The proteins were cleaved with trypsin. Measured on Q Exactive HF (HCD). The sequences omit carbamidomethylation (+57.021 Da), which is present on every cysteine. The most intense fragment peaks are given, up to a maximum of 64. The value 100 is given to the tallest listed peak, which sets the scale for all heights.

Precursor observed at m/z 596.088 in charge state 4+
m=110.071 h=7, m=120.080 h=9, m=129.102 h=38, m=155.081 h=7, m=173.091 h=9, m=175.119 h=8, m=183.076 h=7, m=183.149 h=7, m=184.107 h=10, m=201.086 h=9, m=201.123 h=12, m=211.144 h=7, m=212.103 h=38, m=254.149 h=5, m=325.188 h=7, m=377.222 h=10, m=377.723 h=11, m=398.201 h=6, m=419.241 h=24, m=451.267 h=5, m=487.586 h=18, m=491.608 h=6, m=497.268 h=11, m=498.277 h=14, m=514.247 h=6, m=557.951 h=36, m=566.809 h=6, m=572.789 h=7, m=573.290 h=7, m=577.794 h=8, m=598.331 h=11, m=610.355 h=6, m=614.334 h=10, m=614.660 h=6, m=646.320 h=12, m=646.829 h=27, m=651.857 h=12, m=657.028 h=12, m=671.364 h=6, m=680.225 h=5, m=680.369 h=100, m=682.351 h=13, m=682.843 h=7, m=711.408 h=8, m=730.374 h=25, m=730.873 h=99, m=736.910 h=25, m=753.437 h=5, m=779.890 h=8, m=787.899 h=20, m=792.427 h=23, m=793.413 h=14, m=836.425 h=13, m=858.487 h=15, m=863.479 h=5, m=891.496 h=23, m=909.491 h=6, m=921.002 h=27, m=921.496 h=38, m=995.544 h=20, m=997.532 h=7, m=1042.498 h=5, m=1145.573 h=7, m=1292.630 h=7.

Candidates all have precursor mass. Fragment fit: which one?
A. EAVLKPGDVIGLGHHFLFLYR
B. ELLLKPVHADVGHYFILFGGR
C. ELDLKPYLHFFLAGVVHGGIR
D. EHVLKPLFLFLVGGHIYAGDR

Select A (EAVLKPGDVIGLGHHFLFLYR). Looking at matched b and y ions, we get 17 for A, 1 for B, 1 for C and 1 for D.

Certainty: high
Peak identities:
imm(H): 110.071
imm(F): 120.080
a2: 173.091
y1: 175.119
b2-18: 183.076
b2: 201.086
internal-KPGD: 398.201
y3: 451.267
y12(3+): 491.608
y7(2+): 498.277
y8(2+): 566.809
y4: 598.331
y16(3+): 614.334
y10(2+): 651.857
y17(3+): 657.028
y11(2+): 680.369
y5: 711.408
y12(2+): 736.910
b8-18: 792.427
b8-17: 793.413
y6: 858.487
y15-18(2+): 863.479
b9-18: 891.496
b9: 909.491
y16(2+): 921.002
y16(2+) isotope: 921.496
y7: 995.544